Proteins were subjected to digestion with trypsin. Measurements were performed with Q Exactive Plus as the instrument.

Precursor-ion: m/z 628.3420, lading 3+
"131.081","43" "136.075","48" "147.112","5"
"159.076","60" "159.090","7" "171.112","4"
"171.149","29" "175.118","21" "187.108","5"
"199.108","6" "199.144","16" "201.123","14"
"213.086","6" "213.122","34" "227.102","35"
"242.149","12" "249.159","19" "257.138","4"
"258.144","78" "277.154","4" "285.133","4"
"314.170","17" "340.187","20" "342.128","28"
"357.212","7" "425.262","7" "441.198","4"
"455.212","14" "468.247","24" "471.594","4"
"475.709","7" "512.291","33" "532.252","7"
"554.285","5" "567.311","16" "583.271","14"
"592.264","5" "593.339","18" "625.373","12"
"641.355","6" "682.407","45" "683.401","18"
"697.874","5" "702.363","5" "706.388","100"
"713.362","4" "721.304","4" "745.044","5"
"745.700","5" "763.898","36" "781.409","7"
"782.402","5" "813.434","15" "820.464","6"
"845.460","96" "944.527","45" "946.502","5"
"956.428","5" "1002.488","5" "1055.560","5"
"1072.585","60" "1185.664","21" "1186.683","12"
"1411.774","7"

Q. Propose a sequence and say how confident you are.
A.
1) SAVVDPELQVYGISHLR (confidence 99%)

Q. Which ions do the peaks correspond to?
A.
706.39 y12^2+
845.46 y7
258.14 b3
1072.59 y9
159.08 b2
136.08 imm(Y)
944.53 y8
131.08 a2
763.90 y13^2+
227.10 int(PE)
512.29 y4
171.15 int(VV-28)
342.13 int(DPE)
468.25 int(PELQ)
1185.66 y10
175.12 y1
340.19 int(PEL)
593.34 y10^2+
314.17 int(VVD)
567.31 int(PELQV)
199.14 int(VV)
813.43 y14^2+
201.12 int(IS)
455.21 int(DPEL)
625.37 y5
242.15 int(LQ)
357.21 b4
425.26 y3
1411.77 y12
213.09 int(DP)
199.11 int(PE-28)
697.87 y12-17^2+
1055.56 y9-17
441.20 int(VDPE)
171.11 int(AV)

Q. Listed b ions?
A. b2, b3 and b4.

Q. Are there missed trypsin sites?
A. The peptide contains none.

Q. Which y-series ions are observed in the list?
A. y1, y3, y4, y5, y7, y8, y9, y10, y12, y13 and y14.